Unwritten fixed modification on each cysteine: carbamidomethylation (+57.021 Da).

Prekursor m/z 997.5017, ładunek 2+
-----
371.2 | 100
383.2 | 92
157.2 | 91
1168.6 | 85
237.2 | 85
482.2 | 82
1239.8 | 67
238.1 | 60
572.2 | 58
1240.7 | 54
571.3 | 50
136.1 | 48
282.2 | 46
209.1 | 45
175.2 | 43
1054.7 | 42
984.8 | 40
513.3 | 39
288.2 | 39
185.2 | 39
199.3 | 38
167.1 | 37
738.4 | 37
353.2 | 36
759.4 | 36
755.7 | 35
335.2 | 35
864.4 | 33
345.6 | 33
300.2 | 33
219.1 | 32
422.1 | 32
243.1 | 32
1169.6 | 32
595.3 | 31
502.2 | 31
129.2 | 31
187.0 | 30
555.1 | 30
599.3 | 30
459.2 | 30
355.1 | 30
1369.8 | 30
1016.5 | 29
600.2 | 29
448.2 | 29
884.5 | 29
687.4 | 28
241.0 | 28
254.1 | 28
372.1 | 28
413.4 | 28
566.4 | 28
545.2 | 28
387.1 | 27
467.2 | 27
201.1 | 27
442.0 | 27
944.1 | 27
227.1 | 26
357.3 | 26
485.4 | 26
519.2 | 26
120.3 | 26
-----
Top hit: ALPSADAEANAVCEIVHVK (99%)
Theoretical neutral mass: 1992.9939 Da
Mass error: -2.5 ppm
Matched intensity: 32%
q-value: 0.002
Protein: TIAM Rac1 associated GEF 1 (Tiam1, A0ABK0LCY7)
Residues: 1362-1380
Organism: Rattus norvegicus
Stretches of unproven order: A1-L2, S4-D6, A7-E8, A11-V12, C13-E14, H17-K19
Marked peaks:
383.2	y3 +HVK
482.2	y4 +V
595.3	y5 +I
884.5	y7 +CE
1054.7	y9 +AV
1168.6	y10 +N
1239.8	y11 +A
185.2	b2 +AL
282.2	b3 +P
555.1	b6 +SAD
129.2	y1-H2O
167.1	b2-H2O
157.2	a2
254.1	a3
1169.6	y10 isotope
1240.7	y11 isotope

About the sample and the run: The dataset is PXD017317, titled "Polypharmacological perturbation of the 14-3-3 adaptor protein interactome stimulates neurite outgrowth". organism=Rattus norvegicus. Experimental condition: material: cortical neuron lysate; time: 7 days in vitro; extract: GST-14-3-3 epsilon pull-down. Proteolysis: trypsin. Analysis was carried out on Orbitrap Fusion. Fragments were measured at unit resolution, so match them within 0.5 m/z.